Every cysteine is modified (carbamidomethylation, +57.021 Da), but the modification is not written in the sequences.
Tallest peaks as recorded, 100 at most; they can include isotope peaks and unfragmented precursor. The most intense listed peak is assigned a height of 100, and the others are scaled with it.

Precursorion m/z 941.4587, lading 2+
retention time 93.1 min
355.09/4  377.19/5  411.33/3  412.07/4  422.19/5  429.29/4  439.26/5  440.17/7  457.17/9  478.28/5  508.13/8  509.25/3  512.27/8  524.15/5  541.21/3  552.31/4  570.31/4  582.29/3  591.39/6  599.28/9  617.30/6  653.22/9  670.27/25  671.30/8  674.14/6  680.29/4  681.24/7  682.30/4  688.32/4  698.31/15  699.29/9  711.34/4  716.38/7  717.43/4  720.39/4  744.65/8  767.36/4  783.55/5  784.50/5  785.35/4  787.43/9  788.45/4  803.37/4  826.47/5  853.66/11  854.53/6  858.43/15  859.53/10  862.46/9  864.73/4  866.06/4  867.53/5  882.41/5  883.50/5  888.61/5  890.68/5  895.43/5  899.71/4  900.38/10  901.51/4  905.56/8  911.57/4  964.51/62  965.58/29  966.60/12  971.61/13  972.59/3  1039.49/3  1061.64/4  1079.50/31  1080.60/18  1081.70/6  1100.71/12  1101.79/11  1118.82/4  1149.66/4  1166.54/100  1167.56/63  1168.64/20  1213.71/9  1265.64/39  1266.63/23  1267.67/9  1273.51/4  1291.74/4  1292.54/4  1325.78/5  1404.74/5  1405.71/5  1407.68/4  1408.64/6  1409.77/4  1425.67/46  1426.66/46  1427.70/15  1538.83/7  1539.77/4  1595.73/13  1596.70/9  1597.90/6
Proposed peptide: TGQGLCVSDPFELTVMK - 0.99
Modifications: only the fixed ones | Monoisotopic mass: 1880.9012 Da | Error: +0.9 ppm | Intensity explained: 61% | Backbone bonds with an ion: 13 of 16 | Order not shown by the fragments: T1-G2, V15-K17
Assigned peaks: 377.19 = y3, 478.28 = y4, 591.39 = y5, 720.39 = y6, 867.53 = y7, 964.51 = y8, 1079.50 = y9, 1166.54 = y10, 1265.64 = y11, 1425.67 = y12, 1538.83 = y13, 1595.73 = y14, 862.46 = y15^2, 457.17 = b5, 617.30 = b6, 716.38 = b7, 803.37 = b8, 1404.74 = b13, 1407.68 = y12-H2O, 1408.64 = y12-NH3, 439.26 = b5-H2O, 440.17 = b5-NH3, 599.28 = b6-H2O, 698.31 = b7-H2O, 900.38 = b9-H2O, 1273.51 = b12-H2O, 429.29 = a5, 688.32 = a7, 717.43 = b7+i, 901.51 = b9-H2O+i, 965.58 = y8+i, 1080.60 = y9+i, 1167.56 = y10+i, 1266.63 = y11+i, 1405.71 = b13+i, 1409.77 = y12-NH3+i, 1426.66 = y12+i, 1539.77 = y13+i, 1596.70 = y14+i

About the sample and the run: The protease used was trypsin. Which instrument and fragmentation? LTQ Orbitrap Velos and CID. Fragments were measured at unit resolution, so match them within 0.5 m/z.